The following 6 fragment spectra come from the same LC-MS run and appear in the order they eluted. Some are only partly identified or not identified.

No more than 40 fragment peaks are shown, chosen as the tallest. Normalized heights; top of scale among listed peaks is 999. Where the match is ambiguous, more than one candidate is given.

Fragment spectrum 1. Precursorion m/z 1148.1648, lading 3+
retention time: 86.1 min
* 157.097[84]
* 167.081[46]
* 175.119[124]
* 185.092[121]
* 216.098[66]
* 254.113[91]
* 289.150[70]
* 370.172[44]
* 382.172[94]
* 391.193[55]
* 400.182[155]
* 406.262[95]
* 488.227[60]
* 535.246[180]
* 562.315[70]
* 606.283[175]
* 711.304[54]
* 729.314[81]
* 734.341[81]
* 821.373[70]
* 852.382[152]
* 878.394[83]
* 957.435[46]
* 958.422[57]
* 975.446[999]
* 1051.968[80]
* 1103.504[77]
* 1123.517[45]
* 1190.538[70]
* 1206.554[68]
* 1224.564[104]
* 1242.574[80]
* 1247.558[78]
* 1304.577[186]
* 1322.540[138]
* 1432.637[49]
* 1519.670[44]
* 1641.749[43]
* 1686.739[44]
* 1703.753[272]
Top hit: (+304.21)-TSS(+79.97)GSSSSSSTPSSQPSSQGGSQPGSQAGSSER
Conf.: 20%
Also possible: (+304.21)-TS(+79.97)SGSSSSSSTPSSQPSSQGGSQPGSQAGSSER (15%); (+304.21)-TSSGSS(+79.97)SSSSTPSSQPSSQGGSQPGSQAGSSER (10%); (+304.21)-TSSGSSS(+79.97)SSSTPSSQPSSQGGSQPGSQAGSSER (10%)
These differ only in where the modification sits.
Precursor neutral mass: 3441.473 Da
Annotated peaks for the leading candidate:
* 157.097[84] <internal-PS-CO>
* 167.081[46] <internal-PS-H2O>
* 175.119[124] <y1>
* 185.092[121] <internal-PS>
* 216.098[66] <internal-SQ>
* 254.113[91] <?>
* 289.150[70] <?>
* 370.172[44] <internal-GSQP>
* 382.172[94] <?>
* 391.193[55] <y3>
* 400.182[155] <internal-PSSQ>
* 406.262[95] <b1>
* 488.227[60] <y10 2+>
* 535.246[180] <y5>
* 562.315[70] <b3-H3PO4>
* 606.283[175] <y6>
* 711.304[54] <?>
* 729.314[81] <?>
* 734.341[81] <y7>
* 821.373[70] <y8>
* 852.382[152] <y18 2+>
* 878.394[83] <y9>
* 957.435[46] <y10-H2O>
* 958.422[57] <y10-NH3>
* 975.446[999] <y10>
* 1051.968[80] <y22 2+>
* 1103.504[77] <y11>
* 1123.517[45] <?>
* 1190.538[70] <y12>
* 1206.554[68] <?>
* 1224.564[104] <?>
* 1242.574[80] <b11-H3PO4>
* 1247.558[78] <y13>
* 1304.577[186] <y14>
* 1322.540[138] <b11-H2O>
* 1432.637[49] <y15>
* 1519.670[44] <y16>
* 1641.749[43] <b15-H3PO4>
* 1686.739[44] <y18-NH3>
* 1703.753[272] <y18>

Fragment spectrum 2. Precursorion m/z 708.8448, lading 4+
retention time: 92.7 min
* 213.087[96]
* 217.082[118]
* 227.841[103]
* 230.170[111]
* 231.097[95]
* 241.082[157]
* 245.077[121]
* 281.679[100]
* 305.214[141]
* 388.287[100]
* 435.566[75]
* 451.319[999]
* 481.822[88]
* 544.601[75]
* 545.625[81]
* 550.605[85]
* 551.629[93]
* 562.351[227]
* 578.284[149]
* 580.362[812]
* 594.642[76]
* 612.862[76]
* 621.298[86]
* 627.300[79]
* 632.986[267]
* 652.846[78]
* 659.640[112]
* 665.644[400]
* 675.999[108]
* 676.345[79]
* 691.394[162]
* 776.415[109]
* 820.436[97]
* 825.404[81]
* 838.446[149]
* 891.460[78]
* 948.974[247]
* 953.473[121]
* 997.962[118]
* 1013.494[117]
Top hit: (+304.21)-K(+304.21)RS(+79.97)EDESETEDEEEK(+304.21)
Conf.: 70%
Also possible: (+304.21)-K(+304.21)RSEDES(+79.97)ETEDEEEK(+304.21) (30%)
These differ only in where the modification sits.
Protein match: DNA replication licensing factor MCM3 (MCM3, P25205); Position in protein: 666-680; Precursor neutral mass: 2831.350 Da
Annotated peaks for the leading candidate:
* 213.087[96] <internal-ET-H2O>
* 217.082[118] <internal-ES>
* 227.841[103] <?>
* 230.170[111] <?>
* 231.097[95] <internal-ET>
* 241.082[157] <?>
* 245.077[121] <internal-ED>
* 281.679[100] <y2-H2O 2+>
* 305.214[141] <tag ion>
* 388.287[100] <?>
* 435.566[75] <b5 3+>
* 451.319[999] <y1>
* 481.822[88] <b3-H3PO4 2+>
* 544.601[75] <?>
* 545.625[81] <?>
* 550.605[85] <b8 3+>
* 551.629[93] <?>
* 562.351[227] <y2-H2O>
* 578.284[149] <?>
* 580.362[812] <y2>
* 594.642[76] <?>
* 612.862[76] <?>
* 621.298[86] <?>
* 627.300[79] <b10 3+>
* 632.986[267] <?>
* 652.846[78] <b5 2+>
* 659.640[112] <?>
* 665.644[400] <b11 3+>
* 675.999[108] <?>
* 676.345[79] <?>
* 691.394[162] <y3-H2O>
* 776.415[109] <b8-H3PO4 2+>
* 820.436[97] <y4-H2O>
* 825.404[81] <b8 2+>
* 838.446[149] <y4>
* 891.460[78] <b10-H3PO4 2+>
* 948.974[247] <b11-H3PO4 2+>
* 953.473[121] <y5>
* 997.962[118] <b11 2+>
* 1013.494[117] <b12-H3PO4 2+>

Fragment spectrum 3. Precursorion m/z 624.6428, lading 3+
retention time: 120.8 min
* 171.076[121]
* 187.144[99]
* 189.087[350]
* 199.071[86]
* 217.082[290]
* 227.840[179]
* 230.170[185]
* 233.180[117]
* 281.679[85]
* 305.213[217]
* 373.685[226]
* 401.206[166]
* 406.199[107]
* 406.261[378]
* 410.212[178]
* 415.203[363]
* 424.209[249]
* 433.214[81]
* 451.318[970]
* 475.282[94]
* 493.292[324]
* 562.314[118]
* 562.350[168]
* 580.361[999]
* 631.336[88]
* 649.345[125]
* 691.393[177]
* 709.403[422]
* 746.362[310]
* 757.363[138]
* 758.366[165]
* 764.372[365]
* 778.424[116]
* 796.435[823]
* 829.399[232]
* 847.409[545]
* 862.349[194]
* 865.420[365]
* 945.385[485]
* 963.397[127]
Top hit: (+304.21)-TSS(+79.97)SDTLSEEK(+304.21)
Conf.: 65%
Also possible: (+304.21)-TSSS(+79.97)DTLSEEK(+304.21) (30%)
These differ only in where the modification sits.
Protein match: Fanconi anemia group D2 protein (FANCD2, Q9BXW9); Position in protein: 879-889; Precursor neutral mass: 1870.907 Da
Annotated peaks for the leading candidate:
* 171.076[121] <?>
* 187.144[99] <?>
* 189.087[350] <internal-DT-CO>
* 199.071[86] <internal-DT-H2O>
* 217.082[290] <internal-DT>
* 227.840[179] <?>
* 230.170[185] <?>
* 233.180[117] <?>
* 281.679[85] <y2-H2O 2+>
* 305.213[217] <tag ion>
* 373.685[226] <?>
* 401.206[166] <?>
* 406.199[107] <?>
* 406.261[378] <b1>
* 410.212[178] <?>
* 415.203[363] <?>
* 424.209[249] <?>
* 433.214[81] <?>
* 451.318[970] <y1>
* 475.282[94] <b2-H2O>
* 493.292[324] <b2>
* 562.314[118] <b3-H3PO4>
* 562.350[168] <y2-H2O>
* 580.361[999] <y2>
* 631.336[88] <?>
* 649.345[125] <b4-H3PO4>
* 691.393[177] <y3-H2O>
* 709.403[422] <y3>
* 746.362[310] <?>
* 757.363[138] <?>
* 758.366[165] <?>
* 764.372[365] <b5-H3PO4>
* 778.424[116] <y4-H2O>
* 796.435[823] <y4>
* 829.399[232] <?>
* 847.409[545] <?>
* 862.349[194] <b5>
* 865.420[365] <b6-H3PO4>
* 945.385[485] <b6-H2O>
* 963.397[127] <b6>

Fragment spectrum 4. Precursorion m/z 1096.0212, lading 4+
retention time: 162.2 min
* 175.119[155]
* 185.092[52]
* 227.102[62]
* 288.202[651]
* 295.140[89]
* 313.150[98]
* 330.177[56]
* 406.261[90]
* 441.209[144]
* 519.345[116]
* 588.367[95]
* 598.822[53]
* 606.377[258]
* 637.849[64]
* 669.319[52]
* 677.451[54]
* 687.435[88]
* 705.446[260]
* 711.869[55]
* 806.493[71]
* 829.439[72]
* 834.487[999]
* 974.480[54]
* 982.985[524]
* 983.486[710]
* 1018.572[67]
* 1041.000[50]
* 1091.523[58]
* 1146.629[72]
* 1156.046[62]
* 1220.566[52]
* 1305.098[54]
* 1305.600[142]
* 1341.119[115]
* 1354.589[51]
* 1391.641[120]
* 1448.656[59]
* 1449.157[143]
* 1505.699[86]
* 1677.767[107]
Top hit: (+304.21)-TLSVEPSQQLDTAS(+79.97)TEETDPETSQPEPNRPSELDLR
Conf.: 40%
Also possible: (+304.21)-TLSVEPSQQLDTAST(+79.97)EETDPETSQPEPNRPSELDLR (25%); (+304.21)-TLSVEPSQQLDTASTEET(+79.97)DPETSQPEPNRPSELDLR (15%); (+304.21)-TLSVEPSQQLDT(+79.97)ASTEETDPETSQPEPNRPSELDLR (5%)
These differ only in where the modification sits.
Protein match: Gem-associated protein 5 (GEMIN5, Q8TEQ6); Position in protein: 1309-1344; Precursor neutral mass: 4380.056 Da
Annotated peaks for the leading candidate:
* 175.119[155] <y1>
* 185.092[52] <internal-PS>
* 227.102[62] <internal-EP>
* 288.202[651] <y2>
* 295.140[89] <internal-PSQ-H2O>
* 313.150[98] <internal-PSQ>
* 330.177[56] <?>
* 406.261[90] <b1>
* 441.209[144] <internal-PSQQ>
* 519.345[116] <b2>
* 588.367[95] <b3-H2O>
* 598.822[53] <y10 2+>
* 606.377[258] <b3>
* 637.849[64] <?>
* 669.319[52] <internal-PSQQLD>
* 677.451[54] <a4>
* 687.435[88] <b4-H2O>
* 705.446[260] <b4>
* 711.869[55] <y12 2+>
* 806.493[71] <a5>
* 829.439[72] <y7>
* 834.487[999] <b5>
* 974.480[54] <y17-NH3 2+>
* 982.985[524] <y17 2+>
* 983.486[710] <y17 2+ M+1>
* 1018.572[67] <b7>
* 1041.000[50] <?>
* 1091.523[58] <p-H2O 4+>
* 1146.629[72] <b8>
* 1156.046[62] <?>
* 1220.566[52] <?>
* 1305.098[54] <y23-H3PO4 2+>
* 1305.600[142] <y23-H3PO4 2+ M+1>
* 1341.119[115] <?>
* 1354.589[51] <?>
* 1391.641[120] <?>
* 1448.656[59] <y26-H3PO4 2+>
* 1449.157[143] <y26-H3PO4 2+ M+1>
* 1505.699[86] <?>
* 1677.767[107] <?>

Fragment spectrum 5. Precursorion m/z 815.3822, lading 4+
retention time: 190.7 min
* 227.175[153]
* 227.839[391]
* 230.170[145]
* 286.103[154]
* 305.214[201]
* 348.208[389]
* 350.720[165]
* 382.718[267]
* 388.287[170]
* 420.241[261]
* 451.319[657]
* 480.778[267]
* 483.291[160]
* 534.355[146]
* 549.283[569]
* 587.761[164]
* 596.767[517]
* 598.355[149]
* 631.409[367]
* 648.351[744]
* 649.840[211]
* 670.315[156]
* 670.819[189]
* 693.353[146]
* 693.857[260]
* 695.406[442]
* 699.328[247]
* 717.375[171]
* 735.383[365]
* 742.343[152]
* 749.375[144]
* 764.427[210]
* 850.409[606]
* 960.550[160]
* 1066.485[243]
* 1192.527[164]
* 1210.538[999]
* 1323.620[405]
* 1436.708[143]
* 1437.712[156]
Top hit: (+304.21)-DEVSDTDSGIILQSGPDS(+79.97)PVS(+79.97)PM(+15.99)K(+304.21)
Conf.: 95%
Precursor mass error: +1.5 ppm; Protein match: Innate immunity activator protein (INAVA, Q3KP66); Position in protein: 90-113; Precursor neutral mass: 3257.500 Da
Annotated peaks:
* 227.175[153] <internal-II>
* 227.839[391] <?>
* 230.170[145] <?>
* 286.103[154] <?>
* 305.214[201] <tag ion>
* 348.208[389] <y3 2+>
* 350.720[165] <?>
* 382.718[267] <y4-H3PO4 2+>
* 388.287[170] <?>
* 420.241[261] <b1>
* 451.319[657] <y1>
* 480.778[267] <y6-H3PO4 2+>
* 483.291[160] <?>
* 534.355[146] <y2-CH4SO>
* 549.283[569] <b2>
* 587.761[164] <?>
* 596.767[517] <?>
* 598.355[149] <y2>
* 631.409[367] <y3-CH4SO>
* 648.351[744] <b3>
* 649.840[211] <?>
* 670.315[156] <y9-H3PO4 2+>
* 670.819[189] <y9-H3PO4 2+ M+1>
* 693.353[146] <?>
* 693.857[260] <?>
* 695.406[442] <y3>
* 699.328[247] <?>
* 717.375[171] <b4-H2O>
* 735.383[365] <b4>
* 742.343[152] <y11-H3PO4 2+>
* 749.375[144] <?>
* 764.427[210] <y4-H3PO4>
* 850.409[606] <b5>
* 960.550[160] <y6-H3PO4>
* 1066.485[243] <b7>
* 1192.527[164] <b9-H2O>
* 1210.538[999] <b9>
* 1323.620[405] <b10>
* 1436.708[143] <b11>
* 1437.712[156] <b11 M+1>

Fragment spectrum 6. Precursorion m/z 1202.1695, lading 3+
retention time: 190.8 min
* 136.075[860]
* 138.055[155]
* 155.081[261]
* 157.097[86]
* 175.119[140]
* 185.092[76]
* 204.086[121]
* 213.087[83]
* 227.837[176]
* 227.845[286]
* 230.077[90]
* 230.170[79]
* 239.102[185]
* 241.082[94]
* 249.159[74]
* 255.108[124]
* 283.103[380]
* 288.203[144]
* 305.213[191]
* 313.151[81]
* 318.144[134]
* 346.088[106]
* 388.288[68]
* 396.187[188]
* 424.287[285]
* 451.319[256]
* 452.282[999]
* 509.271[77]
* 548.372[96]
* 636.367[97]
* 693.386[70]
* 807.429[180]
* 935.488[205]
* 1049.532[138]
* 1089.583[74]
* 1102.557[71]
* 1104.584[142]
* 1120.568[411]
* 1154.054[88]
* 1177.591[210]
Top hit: (+304.21)-FPSGNQGGAGPSQGSGGGTGGS(+79.97)VYTEDNDDDLYG
Conf.: 25%
Also possible: (+304.21)-FPSGNQGGAGPS(+79.97)QGSGGGTGGSVYTEDNDDDLYG (20%); (+304.21)-FPSGNQGGAGPSQGS(+79.97)GGGTGGSVYTEDNDDDLYG (20%); (+304.21)-FPSGNQGGAGPSQGSGGGT(+79.97)GGSVYTEDNDDDLYG (10%)
These differ only in where the modification sits.
Precursor neutral mass: 3603.487 Da
Annotated peaks for the leading candidate:
* 136.075[860] <immonium Y>
* 138.055[155] <?>
* 155.081[261] <internal-GP>
* 157.097[86] <internal-PS-CO>
* 175.119[140] <?>
* 185.092[76] <internal-PS>
* 204.086[121] <?>
* 213.087[83] <?>
* 227.837[176] <?>
* 227.845[286] <?>
* 230.077[90] <internal-DN>
* 230.170[79] <?>
* 239.102[185] <y2>
* 241.082[94] <?>
* 249.159[74] <?>
* 255.108[124] <?>
* 283.103[380] <?>
* 288.203[144] <?>
* 305.213[191] <tag ion>
* 313.151[81] <internal-PSQ>
* 318.144[134] <?>
* 346.088[106] <internal-DDD>
* 388.288[68] <?>
* 396.187[188] <?>
* 424.287[285] <a1>
* 451.319[256] <?>
* 452.282[999] <b1>
* 509.271[77] <?>
* 548.372[96] <?>
* 636.367[97] <b3>
* 693.386[70] <b4>
* 807.429[180] <b5>
* 935.488[205] <b6>
* 1049.532[138] <b8>
* 1089.583[74] <?>
* 1102.557[71] <b9-H2O>
* 1104.584[142] <?>
* 1120.568[411] <b9>
* 1154.054[88] <?>
* 1177.591[210] <b10>

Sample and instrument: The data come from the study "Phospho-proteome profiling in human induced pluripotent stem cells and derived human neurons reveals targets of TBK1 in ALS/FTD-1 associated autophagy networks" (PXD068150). Organism(s): Homo sapiens. Proteolytic enzyme: trypsin. Fragmentation mode: HCD.